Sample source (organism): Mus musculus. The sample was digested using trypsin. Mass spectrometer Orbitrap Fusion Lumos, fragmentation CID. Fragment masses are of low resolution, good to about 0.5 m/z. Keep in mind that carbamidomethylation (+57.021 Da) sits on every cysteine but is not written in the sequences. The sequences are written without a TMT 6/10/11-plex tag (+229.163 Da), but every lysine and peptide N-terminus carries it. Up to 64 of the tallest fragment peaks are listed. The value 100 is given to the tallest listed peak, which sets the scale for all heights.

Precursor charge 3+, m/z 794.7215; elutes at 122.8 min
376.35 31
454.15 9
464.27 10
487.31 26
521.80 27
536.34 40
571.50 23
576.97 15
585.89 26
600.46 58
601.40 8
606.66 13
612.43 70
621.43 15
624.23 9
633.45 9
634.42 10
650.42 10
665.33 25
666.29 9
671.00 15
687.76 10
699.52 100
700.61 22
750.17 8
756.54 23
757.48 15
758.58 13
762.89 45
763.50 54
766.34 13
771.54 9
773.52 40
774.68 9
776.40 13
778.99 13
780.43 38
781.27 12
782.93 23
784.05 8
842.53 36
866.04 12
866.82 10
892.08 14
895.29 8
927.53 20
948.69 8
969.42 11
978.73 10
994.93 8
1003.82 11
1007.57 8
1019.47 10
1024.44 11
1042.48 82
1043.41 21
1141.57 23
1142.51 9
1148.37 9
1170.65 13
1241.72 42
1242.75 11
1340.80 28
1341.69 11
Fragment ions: {"376.35": "y1", "464.27": "y5 2+", "487.31": "b3", "521.80": "y6 2+", "536.34": "y2", "571.50": "y7 2+", "576.97": "b10-H2O 2+", "585.89": "b10 2+", "600.46": "b4", "601.40": "b4 13C", "612.43": "b11-H2O 2+", "621.43": "b11 2+", "650.42": "y9 2+", "665.33": "y3", "666.29": "y3 13C", "671.00": "b12 2+", "699.52": "b5", "700.61": "b5 13C", "756.54": "b6", "780.43": "y4", "781.27": "y4 13C", "842.53": "y13 2+", "892.08": "y14 2+", "927.53": "y5", "948.69": "y15 2+", "994.93": "b17-H2O 2+", "1042.48": "y6", "1043.41": "y6 13C", "1141.57": "y7", "1142.51": "y7 13C", "1170.65": "b10", "1241.72": "b11", "1242.75": "b11 13C", "1340.80": "b12", "1341.69": "b12 13C"}
Possible peptides:
- SGIIVGPDDSAVDM(ox)DECK - 99%
Molecular formula: C93[13C]8H166N22[15N]2O37S2; Mass error: -2.9 ppm; Share of listed intensity explained: 69%; Bond coverage: 13 of 17; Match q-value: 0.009; Neutral mass: 2381.143 Da; Stretches of unproven order: S1-I3, P7-D9